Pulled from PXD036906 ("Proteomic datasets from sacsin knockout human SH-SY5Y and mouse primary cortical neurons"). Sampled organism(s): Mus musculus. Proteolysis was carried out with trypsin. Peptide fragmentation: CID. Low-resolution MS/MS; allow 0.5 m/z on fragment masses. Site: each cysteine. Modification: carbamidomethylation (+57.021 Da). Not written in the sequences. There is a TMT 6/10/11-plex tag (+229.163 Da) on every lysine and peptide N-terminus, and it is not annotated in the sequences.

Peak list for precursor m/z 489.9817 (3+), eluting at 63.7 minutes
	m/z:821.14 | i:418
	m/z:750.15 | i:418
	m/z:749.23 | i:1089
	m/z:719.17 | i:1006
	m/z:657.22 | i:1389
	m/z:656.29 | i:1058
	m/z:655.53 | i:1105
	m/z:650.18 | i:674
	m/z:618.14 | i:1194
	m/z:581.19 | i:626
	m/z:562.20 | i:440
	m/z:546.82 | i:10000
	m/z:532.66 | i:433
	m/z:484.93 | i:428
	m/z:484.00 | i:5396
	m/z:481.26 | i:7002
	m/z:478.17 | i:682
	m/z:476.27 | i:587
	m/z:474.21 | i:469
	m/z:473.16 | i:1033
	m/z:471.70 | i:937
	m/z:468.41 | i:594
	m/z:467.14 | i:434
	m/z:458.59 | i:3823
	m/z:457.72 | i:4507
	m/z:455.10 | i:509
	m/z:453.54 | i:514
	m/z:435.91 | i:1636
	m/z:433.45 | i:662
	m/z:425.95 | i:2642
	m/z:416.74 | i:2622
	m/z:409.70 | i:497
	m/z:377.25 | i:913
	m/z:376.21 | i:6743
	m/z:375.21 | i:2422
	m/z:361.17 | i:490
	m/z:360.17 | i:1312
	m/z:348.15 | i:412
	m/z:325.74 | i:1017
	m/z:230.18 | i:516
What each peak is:
b_4(2+) 325.74
y_4(2+) 360.17
b_5(2+) 375.21
y_1 376.21
y_1 isotope 377.25
y_5(2+) 409.70
b_6-18(2+) 416.74
b_6(2+) 425.95
b_7-18(2+) 481.26
precursor-18(3+) 484.00
b_8(2+) 546.82
y_3 618.14
b_4 650.18
y_4 719.17
b_5 749.23
b_5 isotope 750.15
Candidates, best first:
1. HAVLVTELK, probability 85%
2. something else, probability 15%
Mods: only the fixed ones
Molecular formula: C62[13C]8H120N14[15N]2O17
Precursor mass error: +0.4 ppm
Backbone bonds with an ion: 4 of 8
Protein: Janus kinase and microtubule-interacting protein 3 (Jakmip3, Q5DTN8)
Protein's organism: Mus musculus
Order not fixed by the main ion series: H1-L4, E7-L8